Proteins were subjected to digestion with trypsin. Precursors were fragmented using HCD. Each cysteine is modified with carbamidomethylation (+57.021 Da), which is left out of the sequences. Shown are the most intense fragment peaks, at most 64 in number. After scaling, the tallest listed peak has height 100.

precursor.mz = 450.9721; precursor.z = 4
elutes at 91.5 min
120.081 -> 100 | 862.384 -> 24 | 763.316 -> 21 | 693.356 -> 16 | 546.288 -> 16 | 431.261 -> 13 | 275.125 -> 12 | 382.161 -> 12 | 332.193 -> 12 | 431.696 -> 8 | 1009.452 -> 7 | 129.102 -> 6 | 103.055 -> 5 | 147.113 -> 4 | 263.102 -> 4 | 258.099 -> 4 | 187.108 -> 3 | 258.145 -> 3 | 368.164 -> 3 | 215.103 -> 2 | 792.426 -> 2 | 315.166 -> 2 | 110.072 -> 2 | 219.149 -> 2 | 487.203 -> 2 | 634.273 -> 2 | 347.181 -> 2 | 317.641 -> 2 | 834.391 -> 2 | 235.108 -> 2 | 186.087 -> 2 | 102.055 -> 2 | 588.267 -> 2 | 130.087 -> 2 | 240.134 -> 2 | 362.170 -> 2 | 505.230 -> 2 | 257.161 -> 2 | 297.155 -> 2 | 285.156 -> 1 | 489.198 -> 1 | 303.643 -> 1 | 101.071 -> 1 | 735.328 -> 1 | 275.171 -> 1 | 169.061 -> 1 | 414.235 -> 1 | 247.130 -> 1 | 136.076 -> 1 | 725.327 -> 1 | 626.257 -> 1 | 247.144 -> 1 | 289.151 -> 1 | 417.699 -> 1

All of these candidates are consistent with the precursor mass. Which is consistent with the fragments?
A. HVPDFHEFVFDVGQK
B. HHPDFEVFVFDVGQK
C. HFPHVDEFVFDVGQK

B = HHPDFEVFVFDVGQK. Count of matched b and y ions: 12 for A, 18 for B and 12 for C.

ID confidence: almost certain, 99%
Annotation: 120.081 Imm-F, 862.384 b7, 763.316 b6, 693.356 y6, 546.288 y5, 431.261 y4, 275.125 b2, 382.161 b6^2+, 332.193 y3, 431.696 b7^2+, 1009.452 b8, 129.102 y1-H2O, 147.113 y1, 263.102 internal DF, 187.108 internal DV-CO, 258.145 y2-NH3, 215.103 internal DV, 792.426 y7, 315.166 y3-NH3, 110.072 Imm-H, 219.149 internal VF-CO, 487.203 b4, 634.273 b5, 347.181 y6^2+, 317.641 b5^2+, 834.391 a7, 235.108 internal DF-CO, 186.087 internal GQ, 102.055 Imm-E, 588.267 internal PDFEV, 130.087 y1-NH3, 362.170 internal VFD, 505.230 b8^2+, 257.161 y2-H2O, 285.156 internal VGQ, 489.198 internal PDFE, 101.071 Imm-Q, 275.171 y2, 414.235 y4-NH3, 247.130 a2, 247.144 internal VF